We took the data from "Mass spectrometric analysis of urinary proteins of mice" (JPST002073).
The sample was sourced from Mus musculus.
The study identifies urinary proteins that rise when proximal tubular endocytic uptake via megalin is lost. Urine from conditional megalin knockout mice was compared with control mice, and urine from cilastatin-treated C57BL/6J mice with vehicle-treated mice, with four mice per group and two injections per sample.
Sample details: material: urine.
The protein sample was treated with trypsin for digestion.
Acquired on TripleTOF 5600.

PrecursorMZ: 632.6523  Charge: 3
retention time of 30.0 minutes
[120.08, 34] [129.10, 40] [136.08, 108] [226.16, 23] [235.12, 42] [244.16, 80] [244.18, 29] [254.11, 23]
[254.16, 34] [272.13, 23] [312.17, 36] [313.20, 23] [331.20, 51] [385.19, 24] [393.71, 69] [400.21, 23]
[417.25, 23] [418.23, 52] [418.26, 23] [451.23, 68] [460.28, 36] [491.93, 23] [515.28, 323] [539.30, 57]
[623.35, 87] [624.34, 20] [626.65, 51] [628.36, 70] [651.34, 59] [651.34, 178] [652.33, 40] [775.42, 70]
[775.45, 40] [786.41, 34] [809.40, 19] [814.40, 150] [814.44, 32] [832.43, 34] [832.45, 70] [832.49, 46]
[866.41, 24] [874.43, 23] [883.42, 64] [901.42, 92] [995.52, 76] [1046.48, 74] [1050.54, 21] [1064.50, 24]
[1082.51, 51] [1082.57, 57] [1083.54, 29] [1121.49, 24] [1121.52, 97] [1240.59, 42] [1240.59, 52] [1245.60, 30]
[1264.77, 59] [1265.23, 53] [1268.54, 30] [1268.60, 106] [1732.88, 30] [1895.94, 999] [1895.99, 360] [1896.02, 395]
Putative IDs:
1. YPRPHYSYGFIPSSPK | 0.99
PTMs: none
Monoisotopic mass: 1894.9366 Da
Explained intensity: 55%
From protein: Proline rich, lacrimal 1 (Prol1, E9PYQ4)
Protein positions: 45-60
Protein's organism: Mus musculus
Observed mass: 1894.935 Da
Residues the ladder does not order: P2-H5, P15-K16
Ions assigned: 1895.94 = precursor, 515.28 = y5, 814.40 = b6, 136.08 = immonium Y, 1268.60 = b10, 1121.52 = b9, 901.42 = b7, 244.16 = y2, 995.52 = y9, 1046.48 = b8-H2O, 628.36 = y6, 832.45 = y8, 883.42 = b7-H2O, 651.34 = b5, 418.23 = y4, 331.20 = y3, 626.65 = precursor-H2O^3+, 1240.59 = a10, 129.10 = y1-H2O, 120.08 = immonium F, 786.41 = a6, 814.44 = y8-H2O, 1245.60 = y11, 1732.88 = y15, 866.41 = b15-H2O^2+, 1064.50 = b8